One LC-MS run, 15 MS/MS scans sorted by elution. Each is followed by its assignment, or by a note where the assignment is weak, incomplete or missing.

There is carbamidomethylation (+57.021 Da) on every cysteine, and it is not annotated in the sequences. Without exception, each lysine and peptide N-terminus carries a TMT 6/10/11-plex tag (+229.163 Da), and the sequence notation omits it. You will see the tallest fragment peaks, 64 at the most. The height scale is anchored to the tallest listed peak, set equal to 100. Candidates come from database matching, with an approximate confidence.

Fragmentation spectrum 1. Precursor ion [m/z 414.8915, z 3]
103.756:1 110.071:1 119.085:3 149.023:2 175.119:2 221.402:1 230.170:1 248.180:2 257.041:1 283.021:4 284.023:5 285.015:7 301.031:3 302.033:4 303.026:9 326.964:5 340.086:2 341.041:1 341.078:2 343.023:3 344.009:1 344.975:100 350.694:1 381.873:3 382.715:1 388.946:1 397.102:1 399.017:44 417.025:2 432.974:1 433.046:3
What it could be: none found

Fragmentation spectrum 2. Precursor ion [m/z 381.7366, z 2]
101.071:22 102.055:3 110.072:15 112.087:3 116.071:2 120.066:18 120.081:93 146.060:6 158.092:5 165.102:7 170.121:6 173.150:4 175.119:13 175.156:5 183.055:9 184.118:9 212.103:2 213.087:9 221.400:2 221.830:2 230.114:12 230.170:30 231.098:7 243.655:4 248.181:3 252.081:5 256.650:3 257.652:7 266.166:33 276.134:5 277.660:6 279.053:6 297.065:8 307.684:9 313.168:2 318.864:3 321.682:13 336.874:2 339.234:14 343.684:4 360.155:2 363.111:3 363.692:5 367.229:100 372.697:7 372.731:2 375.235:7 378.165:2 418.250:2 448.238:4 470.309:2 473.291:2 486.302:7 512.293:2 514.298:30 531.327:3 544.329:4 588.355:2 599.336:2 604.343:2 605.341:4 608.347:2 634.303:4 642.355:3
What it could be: unassigned

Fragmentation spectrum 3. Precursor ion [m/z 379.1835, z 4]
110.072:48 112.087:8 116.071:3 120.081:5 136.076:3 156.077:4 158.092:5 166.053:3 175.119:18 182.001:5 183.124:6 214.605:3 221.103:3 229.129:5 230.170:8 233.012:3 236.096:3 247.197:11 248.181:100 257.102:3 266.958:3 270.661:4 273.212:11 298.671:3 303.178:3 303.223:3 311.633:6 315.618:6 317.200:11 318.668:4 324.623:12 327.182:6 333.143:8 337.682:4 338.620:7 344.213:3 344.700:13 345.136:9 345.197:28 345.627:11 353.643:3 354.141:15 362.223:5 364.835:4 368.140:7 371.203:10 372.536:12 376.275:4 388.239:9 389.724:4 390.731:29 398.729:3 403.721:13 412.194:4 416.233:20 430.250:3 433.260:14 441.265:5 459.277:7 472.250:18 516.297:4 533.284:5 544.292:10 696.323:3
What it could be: unassigned

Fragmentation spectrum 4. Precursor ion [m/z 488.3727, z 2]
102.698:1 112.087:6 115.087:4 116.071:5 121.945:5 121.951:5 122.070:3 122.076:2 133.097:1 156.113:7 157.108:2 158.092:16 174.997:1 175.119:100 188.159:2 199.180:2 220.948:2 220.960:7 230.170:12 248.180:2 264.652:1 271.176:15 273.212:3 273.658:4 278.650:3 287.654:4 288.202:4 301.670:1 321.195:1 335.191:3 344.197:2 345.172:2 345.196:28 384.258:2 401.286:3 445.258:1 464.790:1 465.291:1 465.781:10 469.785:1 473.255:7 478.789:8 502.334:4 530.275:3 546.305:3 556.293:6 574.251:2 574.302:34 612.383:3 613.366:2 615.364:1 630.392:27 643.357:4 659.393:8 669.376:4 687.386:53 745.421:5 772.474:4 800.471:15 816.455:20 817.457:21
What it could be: no confident match

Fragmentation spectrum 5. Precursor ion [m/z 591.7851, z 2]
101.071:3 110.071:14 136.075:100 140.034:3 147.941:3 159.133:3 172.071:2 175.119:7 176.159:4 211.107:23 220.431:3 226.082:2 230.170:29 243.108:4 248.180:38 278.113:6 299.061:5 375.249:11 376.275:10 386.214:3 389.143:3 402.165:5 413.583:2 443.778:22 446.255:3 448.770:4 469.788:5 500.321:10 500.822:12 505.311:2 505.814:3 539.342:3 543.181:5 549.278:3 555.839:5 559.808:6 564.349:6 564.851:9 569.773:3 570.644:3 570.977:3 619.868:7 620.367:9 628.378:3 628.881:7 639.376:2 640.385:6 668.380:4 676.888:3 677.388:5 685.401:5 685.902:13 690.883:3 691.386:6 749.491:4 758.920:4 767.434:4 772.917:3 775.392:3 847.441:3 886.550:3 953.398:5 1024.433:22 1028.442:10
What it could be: no confident match

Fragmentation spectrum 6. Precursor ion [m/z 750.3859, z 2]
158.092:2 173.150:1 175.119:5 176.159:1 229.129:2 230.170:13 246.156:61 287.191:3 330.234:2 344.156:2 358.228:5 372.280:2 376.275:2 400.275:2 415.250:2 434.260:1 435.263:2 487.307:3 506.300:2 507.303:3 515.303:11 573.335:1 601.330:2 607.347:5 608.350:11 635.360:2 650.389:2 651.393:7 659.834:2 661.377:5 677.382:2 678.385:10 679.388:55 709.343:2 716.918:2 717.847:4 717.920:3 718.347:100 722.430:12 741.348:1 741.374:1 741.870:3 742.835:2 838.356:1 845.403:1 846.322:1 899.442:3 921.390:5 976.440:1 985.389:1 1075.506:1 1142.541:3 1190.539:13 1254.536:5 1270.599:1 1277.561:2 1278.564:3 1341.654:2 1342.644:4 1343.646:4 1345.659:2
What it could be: not identified

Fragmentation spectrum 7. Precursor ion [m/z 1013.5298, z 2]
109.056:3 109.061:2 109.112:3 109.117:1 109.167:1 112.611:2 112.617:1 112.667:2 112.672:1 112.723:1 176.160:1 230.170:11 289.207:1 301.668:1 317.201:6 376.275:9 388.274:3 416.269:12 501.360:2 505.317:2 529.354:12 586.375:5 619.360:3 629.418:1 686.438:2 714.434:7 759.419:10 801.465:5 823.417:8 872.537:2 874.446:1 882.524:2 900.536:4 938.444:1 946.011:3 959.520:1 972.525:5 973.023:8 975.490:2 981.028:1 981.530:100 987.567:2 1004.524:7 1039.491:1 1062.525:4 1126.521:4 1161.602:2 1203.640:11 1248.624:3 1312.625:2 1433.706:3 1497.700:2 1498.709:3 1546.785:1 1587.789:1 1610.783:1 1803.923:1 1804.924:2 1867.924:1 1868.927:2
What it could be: no peptide assigned

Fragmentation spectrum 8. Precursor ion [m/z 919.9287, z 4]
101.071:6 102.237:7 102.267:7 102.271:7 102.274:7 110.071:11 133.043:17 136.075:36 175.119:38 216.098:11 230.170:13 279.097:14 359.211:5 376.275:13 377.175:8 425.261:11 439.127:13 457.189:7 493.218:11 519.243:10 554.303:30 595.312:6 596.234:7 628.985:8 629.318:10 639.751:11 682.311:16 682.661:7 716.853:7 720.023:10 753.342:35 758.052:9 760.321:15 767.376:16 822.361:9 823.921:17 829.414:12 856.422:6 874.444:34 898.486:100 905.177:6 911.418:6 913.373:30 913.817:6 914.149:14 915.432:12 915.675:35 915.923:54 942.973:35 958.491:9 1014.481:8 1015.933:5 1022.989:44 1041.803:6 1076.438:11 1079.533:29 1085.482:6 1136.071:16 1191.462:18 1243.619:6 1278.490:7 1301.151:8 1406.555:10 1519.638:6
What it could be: unidentified

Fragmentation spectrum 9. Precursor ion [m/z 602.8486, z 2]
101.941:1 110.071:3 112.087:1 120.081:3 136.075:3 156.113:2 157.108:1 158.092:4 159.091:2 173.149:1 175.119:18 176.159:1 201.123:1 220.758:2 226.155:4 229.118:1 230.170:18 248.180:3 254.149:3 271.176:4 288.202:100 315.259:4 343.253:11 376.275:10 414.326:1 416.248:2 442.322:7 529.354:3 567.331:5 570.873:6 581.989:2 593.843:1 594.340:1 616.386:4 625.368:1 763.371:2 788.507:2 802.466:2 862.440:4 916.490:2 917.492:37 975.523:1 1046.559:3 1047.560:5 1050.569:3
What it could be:
* LVSSWDIR - probable, 95%
Modifications: only the fixed ones
Peak identities: 175.119 is y1; 288.202 is y2; 763.371 is y6; 862.440 is y7; 343.253 is b1; 442.322 is b2; 529.354 is b3; 616.386 is b4; 802.466 is b5; 917.492 is b6; 157.108 is y1-H2O; 158.092 is y1-NH3; 271.176 is y2-NH3; 315.259 is a1; 414.326 is a2; 593.843 is precursor-H2O^2; 201.123 is int. DI-CO; 229.118 is int. DI; 112.087 is immonium R-NH3; 159.091 is immonium W; 230.170 is tag ion; 594.340 is precursor-H2O^2 iso1

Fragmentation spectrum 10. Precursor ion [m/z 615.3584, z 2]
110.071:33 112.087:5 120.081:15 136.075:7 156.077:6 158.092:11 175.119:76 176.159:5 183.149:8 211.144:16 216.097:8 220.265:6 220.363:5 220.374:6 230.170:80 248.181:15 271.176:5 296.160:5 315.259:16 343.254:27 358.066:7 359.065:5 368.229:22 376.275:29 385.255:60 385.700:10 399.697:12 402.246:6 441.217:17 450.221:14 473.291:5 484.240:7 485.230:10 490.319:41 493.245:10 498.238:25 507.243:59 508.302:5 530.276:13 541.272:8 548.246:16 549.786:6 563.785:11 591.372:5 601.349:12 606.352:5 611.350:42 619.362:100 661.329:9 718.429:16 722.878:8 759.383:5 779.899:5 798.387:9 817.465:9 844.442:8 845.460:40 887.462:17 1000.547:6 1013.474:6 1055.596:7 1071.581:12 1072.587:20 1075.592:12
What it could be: not identified

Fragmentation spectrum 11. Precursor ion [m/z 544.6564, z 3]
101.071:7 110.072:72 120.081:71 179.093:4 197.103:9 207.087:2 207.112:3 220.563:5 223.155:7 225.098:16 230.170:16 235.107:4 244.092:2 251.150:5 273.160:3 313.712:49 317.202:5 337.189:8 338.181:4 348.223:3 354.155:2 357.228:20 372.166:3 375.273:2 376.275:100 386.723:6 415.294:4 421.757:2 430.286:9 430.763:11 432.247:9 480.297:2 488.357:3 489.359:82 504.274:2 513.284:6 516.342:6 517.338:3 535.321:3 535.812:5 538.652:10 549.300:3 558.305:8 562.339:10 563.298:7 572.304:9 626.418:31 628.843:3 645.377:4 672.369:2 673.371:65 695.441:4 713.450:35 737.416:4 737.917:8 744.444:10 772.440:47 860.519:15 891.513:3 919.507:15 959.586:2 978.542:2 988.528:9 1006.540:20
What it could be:
* SLADGAREGGLK - outside chance, 30%
Peak identities: 376.275 is y1; 489.359 is y2; 959.586 is y7; 480.297 is y7^2; 317.202 is b1; 430.286 is b2; 673.371 is b5; 572.304 is b10^2; 628.843 is b11^2; 563.298 is b10-H2O^2; 645.377 is a5; 538.652 is precursor-H2O^3; 244.092 is int. ADG; 230.170 is tag ion

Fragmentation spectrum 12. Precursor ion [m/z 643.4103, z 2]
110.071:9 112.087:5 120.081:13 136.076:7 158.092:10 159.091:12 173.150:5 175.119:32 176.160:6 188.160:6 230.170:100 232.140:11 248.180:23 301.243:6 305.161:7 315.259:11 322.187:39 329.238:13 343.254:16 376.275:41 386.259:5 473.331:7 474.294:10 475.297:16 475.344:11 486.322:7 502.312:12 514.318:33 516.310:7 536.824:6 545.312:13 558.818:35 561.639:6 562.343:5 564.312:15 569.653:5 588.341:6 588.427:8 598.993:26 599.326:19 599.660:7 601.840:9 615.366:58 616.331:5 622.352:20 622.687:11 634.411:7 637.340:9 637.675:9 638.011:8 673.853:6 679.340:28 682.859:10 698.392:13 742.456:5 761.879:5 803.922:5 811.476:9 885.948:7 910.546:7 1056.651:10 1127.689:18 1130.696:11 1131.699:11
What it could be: no confident match

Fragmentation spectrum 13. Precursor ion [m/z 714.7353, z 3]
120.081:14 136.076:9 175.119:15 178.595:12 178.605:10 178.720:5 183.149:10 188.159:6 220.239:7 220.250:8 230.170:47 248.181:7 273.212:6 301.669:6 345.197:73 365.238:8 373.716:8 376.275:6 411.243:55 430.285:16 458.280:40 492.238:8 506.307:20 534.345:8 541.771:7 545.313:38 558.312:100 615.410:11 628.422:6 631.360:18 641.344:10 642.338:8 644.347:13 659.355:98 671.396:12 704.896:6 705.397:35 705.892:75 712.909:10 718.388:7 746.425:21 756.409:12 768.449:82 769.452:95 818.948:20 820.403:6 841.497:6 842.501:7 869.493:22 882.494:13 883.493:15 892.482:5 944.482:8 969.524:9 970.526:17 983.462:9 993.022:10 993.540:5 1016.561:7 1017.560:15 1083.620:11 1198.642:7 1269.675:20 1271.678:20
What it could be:
* YTLRPPGALPEPDFLAR - uncertain, 40%
Peak identities: 175.119 is y1; 506.307 is y4; 718.388 is y6; 944.482 is y8; 712.909 is b11^2; 818.948 is b13^2; 892.482 is b14^2; 842.501 is b5-H2O; 365.238 is a1; 120.081 is immonium F; 136.076 is immonium Y; 230.170 is tag ion

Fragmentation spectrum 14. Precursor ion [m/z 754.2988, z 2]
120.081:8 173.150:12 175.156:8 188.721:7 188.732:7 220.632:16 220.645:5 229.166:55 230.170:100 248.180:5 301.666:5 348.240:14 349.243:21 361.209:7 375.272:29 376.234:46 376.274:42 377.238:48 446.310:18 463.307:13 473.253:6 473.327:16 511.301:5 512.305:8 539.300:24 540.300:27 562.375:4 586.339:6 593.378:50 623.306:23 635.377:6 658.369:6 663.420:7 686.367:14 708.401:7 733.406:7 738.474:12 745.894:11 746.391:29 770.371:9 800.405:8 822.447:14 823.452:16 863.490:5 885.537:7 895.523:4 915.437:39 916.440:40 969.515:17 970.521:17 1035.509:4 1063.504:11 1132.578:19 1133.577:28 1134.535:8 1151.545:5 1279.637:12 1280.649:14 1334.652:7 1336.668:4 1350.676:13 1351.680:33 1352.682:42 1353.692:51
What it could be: no confident match

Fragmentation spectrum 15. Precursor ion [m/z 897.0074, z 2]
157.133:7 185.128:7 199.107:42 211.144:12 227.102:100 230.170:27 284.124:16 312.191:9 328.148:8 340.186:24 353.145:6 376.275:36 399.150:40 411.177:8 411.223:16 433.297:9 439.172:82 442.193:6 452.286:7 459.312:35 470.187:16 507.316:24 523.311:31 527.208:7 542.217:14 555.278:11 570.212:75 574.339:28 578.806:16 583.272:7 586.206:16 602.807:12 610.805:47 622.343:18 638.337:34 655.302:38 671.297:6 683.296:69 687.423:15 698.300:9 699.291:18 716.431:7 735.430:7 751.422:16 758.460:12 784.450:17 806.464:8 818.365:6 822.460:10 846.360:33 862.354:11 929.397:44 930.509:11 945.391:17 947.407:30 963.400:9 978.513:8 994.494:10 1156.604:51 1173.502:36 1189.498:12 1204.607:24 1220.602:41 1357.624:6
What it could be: unassigned

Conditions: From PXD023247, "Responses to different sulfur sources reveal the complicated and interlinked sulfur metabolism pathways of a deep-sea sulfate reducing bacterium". Sample origin: Oceanidesulfovibrio marinus. Experimental condition: run type: fraction series; strain: CS1; material: cells. Digestion: trypsin. Spectra were acquired by HCD fragmentation; the instrument was Q Exactive Plus.